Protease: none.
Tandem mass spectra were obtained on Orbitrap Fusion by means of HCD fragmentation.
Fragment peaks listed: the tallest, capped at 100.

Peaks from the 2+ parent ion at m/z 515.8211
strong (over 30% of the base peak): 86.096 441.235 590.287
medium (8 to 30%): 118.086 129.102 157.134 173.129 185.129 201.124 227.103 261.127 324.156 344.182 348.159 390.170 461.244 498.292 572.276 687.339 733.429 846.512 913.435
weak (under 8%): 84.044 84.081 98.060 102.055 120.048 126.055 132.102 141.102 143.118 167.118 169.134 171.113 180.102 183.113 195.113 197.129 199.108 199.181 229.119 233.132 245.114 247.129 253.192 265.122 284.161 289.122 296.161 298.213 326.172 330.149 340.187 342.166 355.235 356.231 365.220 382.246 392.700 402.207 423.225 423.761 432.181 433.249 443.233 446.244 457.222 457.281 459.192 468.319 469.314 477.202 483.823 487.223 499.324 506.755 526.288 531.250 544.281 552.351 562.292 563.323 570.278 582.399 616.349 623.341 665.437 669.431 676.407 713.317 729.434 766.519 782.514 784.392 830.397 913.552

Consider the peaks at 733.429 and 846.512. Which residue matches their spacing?
Between the peaks lies a gap of 113.083, matching leucine or isoleucine (L/I), for which the residue mass is 113.084.

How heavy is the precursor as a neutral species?
The expression (m/z − 1.00728) × 2 evaluates to 1029.628 Da.

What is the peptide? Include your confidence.
1. ALIGIKGLM(+15.99)V (prob. 99%)

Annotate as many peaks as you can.
118.09 = y1, 265.12 = y2, 563.32 = y5, 676.41 = y6, 733.43 = y7, 846.51 = y8, 423.76 = y8^2, 185.13 = b2, 298.21 = b3, 355.24 = b4, 468.32 = b5, 766.52 = b8, 913.55 = b9, 457.28 = b9^2, 499.32 = y5-64, 669.43 = y7-64, 782.51 = y8-64, 167.12 = b2-18, 157.13 = a2, 483.82 = precursor-64^2, 356.23 = int. GIKG, 446.24 = int. KGLM(+15.99), 84.08 = immonium K-17, 86.10 = immonium L/I
Probable second peptide in the scan: SIM(+15.99)LEPPEV (2+), giving 201.12 = b2, 247.13 = y2, 344.18 = y3, 348.16 = b3, 441.24 = y4, 461.24 = b4, 570.28 = y5, 590.29 = b5, 687.34 = b6, 784.39 = b7, 830.40 = y7, 913.44 = b8